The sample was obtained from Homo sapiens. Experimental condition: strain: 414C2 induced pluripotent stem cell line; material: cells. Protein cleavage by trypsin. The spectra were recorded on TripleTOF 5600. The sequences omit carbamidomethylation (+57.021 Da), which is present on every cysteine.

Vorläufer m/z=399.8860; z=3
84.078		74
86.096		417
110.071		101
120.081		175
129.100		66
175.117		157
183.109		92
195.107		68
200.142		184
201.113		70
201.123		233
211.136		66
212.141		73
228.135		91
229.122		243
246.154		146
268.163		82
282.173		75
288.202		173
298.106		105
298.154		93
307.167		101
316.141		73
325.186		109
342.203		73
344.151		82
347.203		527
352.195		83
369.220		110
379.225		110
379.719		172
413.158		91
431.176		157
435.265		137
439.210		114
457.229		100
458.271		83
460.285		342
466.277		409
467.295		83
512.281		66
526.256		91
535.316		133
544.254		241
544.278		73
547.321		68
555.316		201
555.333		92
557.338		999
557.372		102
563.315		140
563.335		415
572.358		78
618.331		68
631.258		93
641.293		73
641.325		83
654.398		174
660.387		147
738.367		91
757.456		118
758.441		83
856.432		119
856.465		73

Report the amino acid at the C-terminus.
The residue is arginine (R).

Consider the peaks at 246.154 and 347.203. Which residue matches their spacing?
The match is threonine (T): gap 101.049, residue mass 101.048.

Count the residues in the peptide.
The peptide is 11 residues long.

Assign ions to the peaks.
y1 +R (175.12), y2 +A (246.15), y3 +T (347.20), y4 +I (460.29), y5 +P (557.34), y6 +P (654.40), y8 +DS (856.47), b2 +LD (229.12), b3 +I (342.20), b4 +D (457.23), b5 +S (544.25), b6 +P (641.33), b7 +P (738.37), b5-H2O (526.26), a2 (201.12), int(DIDS) (431.18), imm. L/I (86.10)

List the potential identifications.
LDIDSPPITAR [secure]

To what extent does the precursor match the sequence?
A theoretical m/z of 399.8873 puts the error at -3.3 ppm.